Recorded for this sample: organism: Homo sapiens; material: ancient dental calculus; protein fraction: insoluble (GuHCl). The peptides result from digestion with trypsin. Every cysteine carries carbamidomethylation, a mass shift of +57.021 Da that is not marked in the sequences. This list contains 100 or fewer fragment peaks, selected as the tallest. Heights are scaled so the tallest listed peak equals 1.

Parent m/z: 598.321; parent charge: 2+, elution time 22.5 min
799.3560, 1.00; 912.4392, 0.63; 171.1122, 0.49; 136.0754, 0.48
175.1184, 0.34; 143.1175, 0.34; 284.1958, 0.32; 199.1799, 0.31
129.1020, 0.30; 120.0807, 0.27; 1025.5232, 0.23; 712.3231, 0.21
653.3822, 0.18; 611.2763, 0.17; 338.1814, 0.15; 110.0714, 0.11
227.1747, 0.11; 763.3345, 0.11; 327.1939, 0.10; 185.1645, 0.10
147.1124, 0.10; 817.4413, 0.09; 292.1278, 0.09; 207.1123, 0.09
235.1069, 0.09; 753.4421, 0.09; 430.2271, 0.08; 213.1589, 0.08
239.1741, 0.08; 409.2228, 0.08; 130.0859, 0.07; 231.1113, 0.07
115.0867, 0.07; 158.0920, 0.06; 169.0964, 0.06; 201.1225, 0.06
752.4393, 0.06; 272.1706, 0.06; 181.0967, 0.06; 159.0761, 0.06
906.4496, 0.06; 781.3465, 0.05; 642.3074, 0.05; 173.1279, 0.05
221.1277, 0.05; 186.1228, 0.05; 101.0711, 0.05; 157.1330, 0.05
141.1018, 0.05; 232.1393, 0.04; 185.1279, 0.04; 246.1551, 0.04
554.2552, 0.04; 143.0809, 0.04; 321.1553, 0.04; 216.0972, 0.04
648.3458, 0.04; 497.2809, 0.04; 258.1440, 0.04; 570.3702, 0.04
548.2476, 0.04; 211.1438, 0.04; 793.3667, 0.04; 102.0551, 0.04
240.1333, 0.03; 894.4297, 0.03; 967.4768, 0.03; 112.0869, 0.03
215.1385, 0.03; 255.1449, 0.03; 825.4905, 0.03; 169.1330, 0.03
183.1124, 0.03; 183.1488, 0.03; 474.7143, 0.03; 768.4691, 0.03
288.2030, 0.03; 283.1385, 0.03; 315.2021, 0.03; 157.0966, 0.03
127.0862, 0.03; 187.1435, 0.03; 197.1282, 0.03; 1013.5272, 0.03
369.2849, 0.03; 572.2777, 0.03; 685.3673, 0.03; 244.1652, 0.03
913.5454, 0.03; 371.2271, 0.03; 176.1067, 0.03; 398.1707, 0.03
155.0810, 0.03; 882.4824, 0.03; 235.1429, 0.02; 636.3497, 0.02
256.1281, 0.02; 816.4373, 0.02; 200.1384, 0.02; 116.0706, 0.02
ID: AVIISTGSEYR
Confidence in the match: very strong
Modified residues: none
Theoretical neutral mass: 1194.6245 Da
Intensity explained: 57%
Cleavages seen: 8 of 10
Stretches of unproven order: A1-V2, S8-E9
Peak annotations:
E immonium 102.0551
R-17 immonium 112.0869
Y immonium 136.0754
a2 143.1175
y1-17 158.0920
internal TG 159.0761
b2 171.1122
internal IS-28 173.1279
y1 175.1184
internal IS-18 183.1124
internal VI-28 185.1645
internal II-28 199.1799
internal IS 201.1225
internal VI 213.1589
internal II 227.1747
b3 284.1958
y2-17 321.1553
y2 338.1814
y4 554.2552
y5 611.2763
y6 712.3231
y7-18 781.3465
y7 799.3560
y8-18 894.4297
y8 912.4392
y9 1025.5232